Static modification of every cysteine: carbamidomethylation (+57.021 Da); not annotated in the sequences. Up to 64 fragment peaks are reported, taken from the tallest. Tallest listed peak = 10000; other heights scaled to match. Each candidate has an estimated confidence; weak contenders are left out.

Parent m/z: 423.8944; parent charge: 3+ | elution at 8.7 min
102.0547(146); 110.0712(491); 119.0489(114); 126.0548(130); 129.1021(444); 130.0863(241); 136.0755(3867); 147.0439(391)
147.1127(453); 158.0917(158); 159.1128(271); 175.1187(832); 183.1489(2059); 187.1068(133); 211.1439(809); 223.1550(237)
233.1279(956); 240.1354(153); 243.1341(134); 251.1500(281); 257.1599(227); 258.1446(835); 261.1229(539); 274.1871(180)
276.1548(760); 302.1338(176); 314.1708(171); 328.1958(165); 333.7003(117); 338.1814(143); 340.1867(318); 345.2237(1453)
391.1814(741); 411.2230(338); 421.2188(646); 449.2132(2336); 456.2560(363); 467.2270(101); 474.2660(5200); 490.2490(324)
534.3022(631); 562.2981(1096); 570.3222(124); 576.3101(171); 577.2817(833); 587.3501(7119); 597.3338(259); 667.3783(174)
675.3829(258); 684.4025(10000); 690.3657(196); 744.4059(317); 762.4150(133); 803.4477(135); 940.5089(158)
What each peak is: y1 +K (147.1127), y2 +E (276.1548), y3 +D (391.1814), y4 +V (490.2490), y5 +S (577.2817), y6 +L (690.3657), y7 +I (803.4477), y8 +H (940.5089), b4 (467.2270), y1-H2O (129.1021), y1-NH3 (130.0863), y2-H2O (258.1446), b4-H2O (449.2132), b5-H2O (562.2981), b6-H2O (675.3829), b7-H2O (762.4150), a1 (102.0547), H immonium (110.0712)
Possible peptides:
- ESIHILSVDEK	99%
Modified residues: none
Chemical formula: C55H92N14O20
Explained intensity: 20%
Bonds covered: 8 of 10
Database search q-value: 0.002

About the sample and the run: The digestion used trypsin. Acquisition instrument: Orbitrap Fusion Lumos.